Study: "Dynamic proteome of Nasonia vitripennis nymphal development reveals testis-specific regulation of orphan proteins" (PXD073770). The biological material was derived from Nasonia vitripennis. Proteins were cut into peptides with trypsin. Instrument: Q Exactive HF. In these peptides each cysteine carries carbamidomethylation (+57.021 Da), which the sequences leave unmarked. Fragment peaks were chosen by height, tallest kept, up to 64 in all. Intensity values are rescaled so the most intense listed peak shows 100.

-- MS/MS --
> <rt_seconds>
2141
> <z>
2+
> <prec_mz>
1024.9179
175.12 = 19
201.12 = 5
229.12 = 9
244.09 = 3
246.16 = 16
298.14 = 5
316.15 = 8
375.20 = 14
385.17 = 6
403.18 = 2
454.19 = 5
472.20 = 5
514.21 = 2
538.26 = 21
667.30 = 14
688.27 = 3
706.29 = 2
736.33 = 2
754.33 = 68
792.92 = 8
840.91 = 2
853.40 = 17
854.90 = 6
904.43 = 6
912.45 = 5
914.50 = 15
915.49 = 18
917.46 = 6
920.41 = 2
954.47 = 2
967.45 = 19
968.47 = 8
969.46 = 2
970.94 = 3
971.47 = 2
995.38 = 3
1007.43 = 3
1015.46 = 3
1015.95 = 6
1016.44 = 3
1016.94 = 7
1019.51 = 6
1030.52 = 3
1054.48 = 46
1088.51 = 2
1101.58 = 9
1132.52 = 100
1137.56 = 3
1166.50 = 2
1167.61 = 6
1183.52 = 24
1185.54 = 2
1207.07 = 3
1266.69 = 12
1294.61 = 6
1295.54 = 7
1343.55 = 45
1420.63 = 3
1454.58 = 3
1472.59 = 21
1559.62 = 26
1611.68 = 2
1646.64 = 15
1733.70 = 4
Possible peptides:
#1 LDSSSSECESNVSEYEAR	0.99
Formula: C80H125N23O38S
Calculated mass: 2047.8277 Da
Precursor error: -3.1 ppm
Intensity explained: 58%
Stretches of unproven order: L1-D2
Peak identities: y1 = 175.12; a2 = 201.12; b2 = 229.12; y2 = 246.16; b3-H2O = 298.14; b3 = 316.15; y3 = 375.20; b4-H2O = 385.17; b4 = 403.18; b5-H2O = 472.20; y4 = 538.26; y5 = 667.30; b7-H2O = 688.27; b7 = 706.29; y6-H2O = 736.33; y6 = 754.33; y7 = 853.40; y8 = 967.45; y9 = 1054.48; y10-NH3 = 1166.50; y10 = 1183.52; y11 = 1343.55; y12-H2O = 1454.58; y12 = 1472.59; y13 = 1559.62; y15 = 1733.70